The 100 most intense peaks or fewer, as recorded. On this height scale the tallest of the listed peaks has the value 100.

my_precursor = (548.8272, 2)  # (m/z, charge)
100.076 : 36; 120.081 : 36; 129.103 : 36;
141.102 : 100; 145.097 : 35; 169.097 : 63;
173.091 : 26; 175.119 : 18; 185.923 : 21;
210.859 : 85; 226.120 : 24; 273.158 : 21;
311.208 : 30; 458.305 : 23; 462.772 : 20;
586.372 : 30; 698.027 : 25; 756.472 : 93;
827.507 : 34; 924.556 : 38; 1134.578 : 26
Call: ATPAGLQLLGR - very high
Elemental formula: C48H85N15O14 | Bonds covered: 6 of 10 | Observed mass: 1095.640 Da | Order taken from the database: A1-T2, G5-L6, L8-G10
Fragment matches: 175.119 y1, 458.305 y4, 586.372 y5, 756.472 y7, 827.507 y8, 924.556 y9, 173.091 b2, 145.097 a2, 226.120 int. PAG

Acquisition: Organism(s): Cupriavidus necator H16. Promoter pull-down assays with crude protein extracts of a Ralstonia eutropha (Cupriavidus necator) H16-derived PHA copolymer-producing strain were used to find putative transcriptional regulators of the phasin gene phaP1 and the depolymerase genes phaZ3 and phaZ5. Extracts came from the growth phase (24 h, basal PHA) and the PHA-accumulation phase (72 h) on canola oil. Conditions of this sample: strain: Re2058/pCB113 (derived from H16); material: promoter pull-down eluate from crude protein extract; medium: mineral salts medium with canola oil and urea; treatment: promoter DNA pull-down. Protease for the digest: trypsin. Instrument = Q Exactive HF. Fragment m/z values are singly charged equivalents where a charge could be assigned, and as recorded otherwise.